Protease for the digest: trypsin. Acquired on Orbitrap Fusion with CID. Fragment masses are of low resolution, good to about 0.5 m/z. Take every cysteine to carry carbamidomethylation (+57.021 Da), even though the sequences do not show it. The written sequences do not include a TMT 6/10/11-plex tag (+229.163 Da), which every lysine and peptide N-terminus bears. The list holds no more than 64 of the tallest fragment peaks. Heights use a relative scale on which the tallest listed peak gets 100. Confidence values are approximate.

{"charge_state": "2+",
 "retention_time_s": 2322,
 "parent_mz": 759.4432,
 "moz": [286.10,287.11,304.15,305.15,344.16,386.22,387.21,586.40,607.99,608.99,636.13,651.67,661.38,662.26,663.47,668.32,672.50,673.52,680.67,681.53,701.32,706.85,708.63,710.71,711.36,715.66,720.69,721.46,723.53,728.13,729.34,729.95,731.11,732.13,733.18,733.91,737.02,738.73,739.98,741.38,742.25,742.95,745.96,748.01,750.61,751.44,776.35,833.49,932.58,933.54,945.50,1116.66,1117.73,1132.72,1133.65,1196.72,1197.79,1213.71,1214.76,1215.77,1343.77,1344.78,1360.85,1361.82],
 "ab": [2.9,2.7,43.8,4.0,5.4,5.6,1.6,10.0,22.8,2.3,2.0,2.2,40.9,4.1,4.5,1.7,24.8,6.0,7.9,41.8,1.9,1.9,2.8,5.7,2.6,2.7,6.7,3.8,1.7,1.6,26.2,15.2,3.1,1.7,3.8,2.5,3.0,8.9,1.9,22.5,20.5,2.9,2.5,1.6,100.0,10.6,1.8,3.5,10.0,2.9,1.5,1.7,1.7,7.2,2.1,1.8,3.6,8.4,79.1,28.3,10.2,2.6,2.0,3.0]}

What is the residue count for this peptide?
It contains 9 residues.

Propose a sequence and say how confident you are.
RAEVGKDER
How sure: 99%
Competing matches: nothing close

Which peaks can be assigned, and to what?
304.15 -> y2 | 833.49 -> y5 | 932.58 -> y6 | 1132.72 -> y8 | 386.22 -> b1 | 586.40 -> b3 | 1214.76 -> b7 | 607.99 -> b7++ | 1343.77 -> b8 | 672.50 -> b8++ | 286.10 -> y2-H2O | 1196.72 -> b7-H2O | 1197.79 -> b7-NH3 | 750.61 -> p-H2O++ | 387.21 -> b1 isotope | 933.54 -> y6 isotope | 1133.65 -> y8 isotope | 1215.77 -> b7 isotope | 1344.78 -> b8 isotope

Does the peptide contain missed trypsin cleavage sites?
It contains 2, located after R1 and K6.

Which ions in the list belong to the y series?
y2, y5, y6 and y8.

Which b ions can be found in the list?
b1, b3, b7 and b8.

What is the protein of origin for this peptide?
Band 4.1-like protein 2 (EPB41L2, O43491), residues 695 to 703.